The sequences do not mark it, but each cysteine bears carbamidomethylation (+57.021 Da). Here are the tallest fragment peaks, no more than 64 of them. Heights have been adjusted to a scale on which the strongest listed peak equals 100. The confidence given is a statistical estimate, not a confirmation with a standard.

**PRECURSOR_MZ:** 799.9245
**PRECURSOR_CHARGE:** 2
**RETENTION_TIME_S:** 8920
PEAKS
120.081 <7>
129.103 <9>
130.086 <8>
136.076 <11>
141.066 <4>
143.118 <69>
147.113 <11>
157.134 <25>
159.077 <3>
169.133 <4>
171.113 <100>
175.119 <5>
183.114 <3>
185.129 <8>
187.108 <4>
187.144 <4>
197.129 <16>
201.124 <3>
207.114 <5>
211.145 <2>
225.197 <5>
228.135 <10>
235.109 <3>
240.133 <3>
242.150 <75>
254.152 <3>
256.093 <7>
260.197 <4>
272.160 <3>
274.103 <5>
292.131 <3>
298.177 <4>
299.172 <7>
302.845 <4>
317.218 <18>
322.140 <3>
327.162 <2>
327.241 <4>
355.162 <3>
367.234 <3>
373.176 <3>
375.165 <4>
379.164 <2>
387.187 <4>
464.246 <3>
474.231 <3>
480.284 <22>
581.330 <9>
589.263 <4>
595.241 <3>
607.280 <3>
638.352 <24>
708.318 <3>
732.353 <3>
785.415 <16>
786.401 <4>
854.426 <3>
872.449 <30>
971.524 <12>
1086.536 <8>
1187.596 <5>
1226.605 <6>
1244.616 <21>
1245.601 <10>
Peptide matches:
1) GLAIGTDVSFGTYGLK: very high, 99%
Formula: C73H115N17O23
Error: -0.5 ppm
Intensity explained: 80%
Cleavages seen: 13 of 15
Protein match: Large ribosomal subunit protein uL16 (rplP, B4F1J1)
Residues: 19-34
Measured neutral mass: 1597.834 Da
Residues whose order the peaks leave open: G1-L2, T6-D7
Fragment annotation: Imm-F at 120.081, y1-H2O+ at 129.103, y1-NH3+ at 130.086, Imm-Y at 136.076, int GT-H2O at 141.066, a2+ at 143.118, y1+ at 147.113, int LA-CO at 157.134, int GT at 159.077, b2+ at 171.113, int LA at 185.129, int VS at 187.108, int SF-CO at 207.114, int SF at 235.109, b3+ at 242.150, int IGT-H2O at 254.152, int GTD-H2O at 256.093, y2+ at 260.197, int IGT at 272.160, int GTD at 274.103, int SFG at 292.131, y3+ at 317.218, int GTY at 322.140, int GTYG at 379.164, int IGTD at 387.187, y4+ at 480.284, y5+ at 581.330, y6+ at 638.352, y7+ at 785.415, y8+ at 872.449, y9+ at 971.524, y11+ at 1187.596, y12-H2O+ at 1226.605, y12+ at 1244.616

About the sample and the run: The study covers Candida albicans and Proteus mirabilis HI4320. The sample: strain: HI4320; medium: KBM cell culture medium; treatment: none (unconditioned medium); time: 5 h. The digest was prepared with trypsin. MS used: Q Exactive HF.